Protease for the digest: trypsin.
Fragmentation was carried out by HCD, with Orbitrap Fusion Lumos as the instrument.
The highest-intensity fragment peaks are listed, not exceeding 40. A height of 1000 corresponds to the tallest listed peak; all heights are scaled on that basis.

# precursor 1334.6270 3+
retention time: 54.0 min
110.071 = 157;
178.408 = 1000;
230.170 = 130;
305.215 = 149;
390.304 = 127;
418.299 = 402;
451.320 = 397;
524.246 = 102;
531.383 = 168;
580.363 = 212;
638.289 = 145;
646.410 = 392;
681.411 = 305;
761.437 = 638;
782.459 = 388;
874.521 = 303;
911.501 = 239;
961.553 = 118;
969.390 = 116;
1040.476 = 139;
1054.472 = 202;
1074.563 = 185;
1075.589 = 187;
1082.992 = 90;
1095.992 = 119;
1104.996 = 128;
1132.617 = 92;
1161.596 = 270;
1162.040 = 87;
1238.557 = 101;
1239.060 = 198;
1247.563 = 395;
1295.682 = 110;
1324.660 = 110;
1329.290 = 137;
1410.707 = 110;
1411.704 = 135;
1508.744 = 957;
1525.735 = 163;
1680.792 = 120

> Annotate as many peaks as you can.
* 1508.74 = y10+
* 761.44 = b4+
* 418.30 = b1+
* 451.32 = y1+
* 1247.56 = b21++
* 646.41 = b3+
* 782.46 = y4+
* 681.41 = y3+
* 874.52 = b5+
* 1161.60 = y7+
* 911.50 = y5+
* 580.36 = y2+
* 1054.47 = b17++
* 1239.06 = y20++
* 1075.59 = b7+
* 1074.56 = y6+
* 531.38 = b2+
* 1525.74 = b11+
* 110.07 = imm. H
* 305.22 = intact tag
* 1411.70 = y9+
* 1105.00 = b18++
* 390.30 = a1+
* 1680.79 = y12+
* 1095.99 = b18-H2O++
* 961.55 = b6+
* 1324.66 = y8+
* 1295.68 = b9+
* 1410.71 = b10+
* 1238.56 = b21-H2O++
* 1132.62 = b8+

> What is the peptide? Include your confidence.
[TMTpro]-LLDDISNGYDDSEDGGHTLGDPSYSYETTEK[TMTpro] (prob. 99%)

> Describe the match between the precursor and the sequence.
The m/z should be 1334.6230 in theory, so the error is +3.0 ppm.

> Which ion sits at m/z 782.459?
The annotation at m/z 782.459 is y4+, which stands for the last 4 residues (TTEK), charge 1+.

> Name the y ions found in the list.
y1, y2, y3, y4, y5, y6, y7, y8, y9, y10, y12 and y20.